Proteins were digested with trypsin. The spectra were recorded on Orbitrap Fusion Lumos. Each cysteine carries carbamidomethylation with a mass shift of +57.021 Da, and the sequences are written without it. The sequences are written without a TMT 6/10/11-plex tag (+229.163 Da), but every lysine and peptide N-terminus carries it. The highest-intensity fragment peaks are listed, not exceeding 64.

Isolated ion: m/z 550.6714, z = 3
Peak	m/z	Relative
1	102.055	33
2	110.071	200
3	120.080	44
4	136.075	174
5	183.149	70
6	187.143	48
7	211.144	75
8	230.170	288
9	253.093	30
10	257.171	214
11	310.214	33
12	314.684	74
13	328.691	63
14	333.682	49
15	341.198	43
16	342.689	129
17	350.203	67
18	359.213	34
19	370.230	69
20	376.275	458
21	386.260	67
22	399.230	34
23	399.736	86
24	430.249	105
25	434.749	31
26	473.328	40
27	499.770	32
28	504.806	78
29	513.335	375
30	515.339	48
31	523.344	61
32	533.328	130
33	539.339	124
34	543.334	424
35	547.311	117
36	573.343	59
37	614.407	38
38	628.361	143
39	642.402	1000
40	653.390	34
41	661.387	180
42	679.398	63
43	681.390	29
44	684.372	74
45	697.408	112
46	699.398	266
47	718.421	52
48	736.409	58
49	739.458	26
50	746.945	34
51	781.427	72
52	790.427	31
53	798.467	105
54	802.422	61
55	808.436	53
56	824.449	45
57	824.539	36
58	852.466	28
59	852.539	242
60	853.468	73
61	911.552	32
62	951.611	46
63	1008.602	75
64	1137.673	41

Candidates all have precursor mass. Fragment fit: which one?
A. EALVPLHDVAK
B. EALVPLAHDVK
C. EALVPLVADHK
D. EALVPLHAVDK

The peptide is EALVPLVADHK (C). For the b and y ions, the match counts are 12 for A, 12 for B, 20 for C and 12 for D.

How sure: 99%
Matched peaks:
mz,ion
376.275,y1+ +K
513.335,y2+ +H
257.171,y2++
628.361,y3+ +D
314.684,y3++
699.398,y4+ +A
350.203,y4++
798.467,y5+ +V
399.736,y5++
911.552,y6+ +L
1008.602,y7+ +P
504.806,y7++
359.213,b1+ +E
430.249,b2+ +A
543.334,b3+ +L
642.402,b4+ +V
739.458,b5+ +P
852.539,b6+ +L
951.611,b7+ +V
1137.673,b9+ +AD
681.390,y4-H2O+
341.198,y4-H2O++
515.339,a3+
614.407,a4+
824.539,a6+
183.149,PL-CO internal
211.144,PL internal
253.093,DH internal
310.214,LVP internal
102.055,imm(E)
110.071,imm(H)
230.170,whole tag
Looks chimeric with: MVSHLAEEFK [z=3] - y2+ 523.344, b3+ 547.311, b4+ 684.372, y4+ 781.427, y5+ 852.466